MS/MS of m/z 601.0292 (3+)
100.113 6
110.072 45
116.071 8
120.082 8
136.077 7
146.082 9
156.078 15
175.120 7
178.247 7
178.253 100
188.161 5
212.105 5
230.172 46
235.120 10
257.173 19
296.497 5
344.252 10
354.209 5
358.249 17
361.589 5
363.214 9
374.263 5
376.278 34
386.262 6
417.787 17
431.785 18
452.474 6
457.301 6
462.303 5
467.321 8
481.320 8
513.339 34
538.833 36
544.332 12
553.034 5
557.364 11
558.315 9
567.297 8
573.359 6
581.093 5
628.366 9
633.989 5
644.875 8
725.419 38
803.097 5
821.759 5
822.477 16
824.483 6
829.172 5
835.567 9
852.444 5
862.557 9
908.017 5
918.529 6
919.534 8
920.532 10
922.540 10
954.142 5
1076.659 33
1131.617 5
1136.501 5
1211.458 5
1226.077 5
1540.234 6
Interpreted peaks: 376.278: y1 +K(+229.16); 513.339: y2 +H; 257.173: y2 2+; 628.366: y3 +D; 725.419: y4 +P; 363.214: y4 2+; 358.249: b3 2+ +(+229.16)-K(+229.16)GA; 862.557: b4 +F; 431.785: b4 2+; 481.320: b5 2+ +V; 1076.659: b6 +D; 538.833: b6 2+; 644.875: b8 2+ +PD; 354.209: y4-H2O 2+; 110.072: immonium H; 120.082: immonium F; 230.172: tag ion
Leading candidate: (+229.16)-K(+229.16)GAFVDPDHK(+229.16)
Estimated probability: 99%
Error: +8.6 ppm
Bond coverage: 7 of 9
Taxon: Desulfitobacterium hafniense
Order taken from the database: K1-A3

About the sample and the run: Sample source (organism): Desulfitobacterium hafniense DCB-2. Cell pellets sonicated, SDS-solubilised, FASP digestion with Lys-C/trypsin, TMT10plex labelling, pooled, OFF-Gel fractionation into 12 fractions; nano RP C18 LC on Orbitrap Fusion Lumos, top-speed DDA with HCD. Conditions of this sample: strain: DCB-2; material: cells; extract: OFF-Gel peptide fraction; fraction: 10. Protease: trypsin. Acquisition details: instrument Orbitrap Fusion Lumos, fragmentation HCD.